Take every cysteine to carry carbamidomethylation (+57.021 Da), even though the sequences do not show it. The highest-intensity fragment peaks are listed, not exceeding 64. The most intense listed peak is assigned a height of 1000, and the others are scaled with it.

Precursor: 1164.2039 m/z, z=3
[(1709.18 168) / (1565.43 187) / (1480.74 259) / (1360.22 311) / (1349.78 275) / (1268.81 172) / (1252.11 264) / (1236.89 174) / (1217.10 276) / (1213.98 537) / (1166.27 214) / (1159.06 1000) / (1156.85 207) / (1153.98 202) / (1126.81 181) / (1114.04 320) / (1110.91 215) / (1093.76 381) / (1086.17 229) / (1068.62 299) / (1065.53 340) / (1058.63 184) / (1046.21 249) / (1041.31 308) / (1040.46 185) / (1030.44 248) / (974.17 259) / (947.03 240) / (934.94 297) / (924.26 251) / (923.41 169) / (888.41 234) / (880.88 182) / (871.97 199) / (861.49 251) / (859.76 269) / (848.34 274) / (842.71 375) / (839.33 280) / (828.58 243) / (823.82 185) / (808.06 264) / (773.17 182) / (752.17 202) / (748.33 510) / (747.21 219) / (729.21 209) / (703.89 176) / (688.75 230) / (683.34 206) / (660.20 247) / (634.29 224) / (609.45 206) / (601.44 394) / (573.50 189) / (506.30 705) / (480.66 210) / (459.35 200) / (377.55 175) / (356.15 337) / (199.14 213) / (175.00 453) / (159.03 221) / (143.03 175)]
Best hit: TGLGQGLFSEMRYNDDGSENPDFVLNQPAYR
Confidence in the match: 90%
Competing matches: -
Modifications: none
Elemental formula: C151H224N42O52S
Monoisotopic mass: 3489.5895 Da
Error: +0.1 ppm
Bond coverage: 6 of 30
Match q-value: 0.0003
Protein's organism: Methylorubrum extorquens
Order taken from the database: T1-G2, L3-F23, V24-L25, P28-Y30
Peak identities: 175.00 -> y1; 506.30 -> y4; 634.29 -> y5; 748.33 -> y6; 480.66 -> y8++; 159.03 -> b2; 609.45 -> b7-H2O; 861.49 -> y7 or b9

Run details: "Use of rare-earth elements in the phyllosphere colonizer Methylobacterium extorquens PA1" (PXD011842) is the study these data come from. The sample was sourced from Methylorubrum extorquens PA1. Digested with trypsin. Instrument used: Orbitrap Fusion. Fragmentation used: HCD. Expect fragment mass errors of up to 0.5 m/z.